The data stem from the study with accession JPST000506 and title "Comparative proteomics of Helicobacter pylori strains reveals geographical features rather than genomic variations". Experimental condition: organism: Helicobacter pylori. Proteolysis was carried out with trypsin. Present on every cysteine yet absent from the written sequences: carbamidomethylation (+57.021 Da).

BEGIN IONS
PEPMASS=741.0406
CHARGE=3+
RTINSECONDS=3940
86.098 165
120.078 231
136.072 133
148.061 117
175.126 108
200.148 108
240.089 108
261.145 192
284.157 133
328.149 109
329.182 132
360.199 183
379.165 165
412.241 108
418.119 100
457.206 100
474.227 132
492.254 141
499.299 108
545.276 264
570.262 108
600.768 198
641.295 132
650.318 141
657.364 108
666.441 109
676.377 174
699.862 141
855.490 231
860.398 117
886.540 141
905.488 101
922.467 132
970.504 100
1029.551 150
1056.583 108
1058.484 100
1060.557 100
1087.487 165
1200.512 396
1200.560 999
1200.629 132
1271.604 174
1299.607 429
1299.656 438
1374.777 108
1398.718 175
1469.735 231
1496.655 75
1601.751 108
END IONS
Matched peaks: 86.098 immonium L/I, 148.061 y1, 261.145 y2, 329.182 internal TNI, 379.165 internal YTN, 600.768 b10^2, 641.295 b11-H2O^2, 650.318 b11^2, 1200.560 b10, 1299.607 b11, 1469.735 b13
Top hit: LLDRIEDDDDVVALYTNIE [90%]
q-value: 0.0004 | Residues the ladder does not order: L1-D10, V12-A13, L14-N17